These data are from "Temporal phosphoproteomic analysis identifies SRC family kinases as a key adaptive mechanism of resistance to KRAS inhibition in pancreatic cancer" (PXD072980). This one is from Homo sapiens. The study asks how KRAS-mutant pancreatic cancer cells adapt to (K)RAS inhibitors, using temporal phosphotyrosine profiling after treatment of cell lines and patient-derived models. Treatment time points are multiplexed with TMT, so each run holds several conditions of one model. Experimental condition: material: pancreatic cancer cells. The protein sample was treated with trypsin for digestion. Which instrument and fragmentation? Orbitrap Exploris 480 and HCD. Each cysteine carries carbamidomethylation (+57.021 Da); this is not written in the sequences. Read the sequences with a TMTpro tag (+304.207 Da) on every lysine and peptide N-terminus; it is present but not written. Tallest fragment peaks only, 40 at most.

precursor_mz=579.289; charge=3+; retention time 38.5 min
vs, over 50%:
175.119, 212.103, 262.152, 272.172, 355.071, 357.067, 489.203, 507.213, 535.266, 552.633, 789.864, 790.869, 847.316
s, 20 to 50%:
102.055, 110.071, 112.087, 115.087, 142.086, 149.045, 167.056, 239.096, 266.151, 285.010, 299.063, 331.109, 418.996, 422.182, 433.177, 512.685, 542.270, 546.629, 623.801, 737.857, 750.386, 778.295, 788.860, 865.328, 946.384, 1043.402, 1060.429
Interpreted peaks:
102.06: immonium E
110.07: immonium H
112.09: immonium R-NH3
175.12: y1
262.15: y2
542.27: b5^2
546.63: p-H3PO4^3
623.80: b6^2
737.86: b8^2
Proposed sequence: HRIY(+79.97)EYVESR (85%)
Modifications: phosphorylation on Y4
Calculated mass: 1734.8415 Da
Cleavages seen: 4 of 9
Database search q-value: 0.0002
Protein's organism: Homo sapiens